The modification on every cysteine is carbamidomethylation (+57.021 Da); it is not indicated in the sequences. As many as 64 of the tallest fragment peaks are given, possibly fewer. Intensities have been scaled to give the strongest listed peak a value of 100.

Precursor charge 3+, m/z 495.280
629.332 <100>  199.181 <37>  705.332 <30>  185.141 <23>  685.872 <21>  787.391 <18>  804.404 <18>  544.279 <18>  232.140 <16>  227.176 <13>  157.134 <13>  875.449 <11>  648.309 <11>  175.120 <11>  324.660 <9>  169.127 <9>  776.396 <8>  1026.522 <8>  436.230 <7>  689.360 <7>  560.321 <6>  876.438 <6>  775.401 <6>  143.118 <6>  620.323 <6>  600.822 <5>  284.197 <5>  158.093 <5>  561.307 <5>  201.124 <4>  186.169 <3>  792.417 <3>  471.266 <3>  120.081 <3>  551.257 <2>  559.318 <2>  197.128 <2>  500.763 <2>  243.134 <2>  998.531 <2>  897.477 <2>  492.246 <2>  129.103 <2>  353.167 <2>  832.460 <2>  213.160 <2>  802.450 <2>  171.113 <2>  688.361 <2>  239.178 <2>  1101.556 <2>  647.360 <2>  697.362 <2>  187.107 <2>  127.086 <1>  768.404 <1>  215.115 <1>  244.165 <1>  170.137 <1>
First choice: LLGLSGRPETVEGR
Probability correct: 0.99
Molecular formula: C63H110N20O21 | Monoisotopic mass: 1482.8154 Da | Explained intensity: 56% | Taxon: Brucella abortus | Measured neutral mass: 1482.818 Da
Ions assigned: 143.118 is int(LG-CO), 158.093 is y1-NH3, 171.113 is int(LG), 175.120 is y1, 199.181 is a2, 201.124 is int(LS), 215.115 is y2-NH3, 227.176 is b2, 232.140 is y2, 284.197 is b3, 492.246 is y9-NH3²⁺, 500.763 is y9²⁺, 544.279 is y10²⁺, 561.307 is y5, 600.822 is y11²⁺, 620.323 is y12-H2O²⁺, 629.332 is y12²⁺, 685.872 is y13²⁺, 787.391 is y7

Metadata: Organism: Brucella abortus. Cells were washed, sonicated in lysis buffer, then proteins were reduced, alkylated and trypsin-digested in solution. Nano-LC C18, 195 min gradient, Q Exactive HF, data-dependent top-15 HCD, label-free quantification with Proteome Discoverer/SEQUEST. Recorded for this sample: strain: 104-M; material: cells. Proteolysis: trypsin.